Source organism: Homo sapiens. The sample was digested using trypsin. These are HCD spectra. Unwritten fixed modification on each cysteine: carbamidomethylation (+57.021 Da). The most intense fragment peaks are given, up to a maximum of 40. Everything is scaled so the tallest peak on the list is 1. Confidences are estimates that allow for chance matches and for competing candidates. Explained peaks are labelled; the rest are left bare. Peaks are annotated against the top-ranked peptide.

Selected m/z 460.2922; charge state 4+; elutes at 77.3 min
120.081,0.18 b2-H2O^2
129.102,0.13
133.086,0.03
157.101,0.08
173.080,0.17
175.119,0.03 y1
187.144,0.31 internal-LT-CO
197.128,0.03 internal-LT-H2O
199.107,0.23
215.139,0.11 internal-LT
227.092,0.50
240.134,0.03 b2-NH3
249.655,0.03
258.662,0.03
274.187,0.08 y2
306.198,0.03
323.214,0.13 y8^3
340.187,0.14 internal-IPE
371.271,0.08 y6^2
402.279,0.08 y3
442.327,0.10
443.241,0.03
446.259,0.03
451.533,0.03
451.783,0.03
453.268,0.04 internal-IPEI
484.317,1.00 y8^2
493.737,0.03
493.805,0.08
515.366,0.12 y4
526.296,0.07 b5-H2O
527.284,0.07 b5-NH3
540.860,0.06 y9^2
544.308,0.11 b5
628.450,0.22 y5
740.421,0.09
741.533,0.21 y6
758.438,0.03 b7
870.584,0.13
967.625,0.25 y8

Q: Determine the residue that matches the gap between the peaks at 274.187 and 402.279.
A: A residue mass of 128.095, that of lysine (K), matches the observed gap of 128.092.

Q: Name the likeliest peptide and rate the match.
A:
1. QKSTVLTIPEIIIKVR 99%

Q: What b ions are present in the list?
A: b5 and b7.

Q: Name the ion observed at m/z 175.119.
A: That's y1 at m/z 175.119, in other words the last residue (R), charge 1+.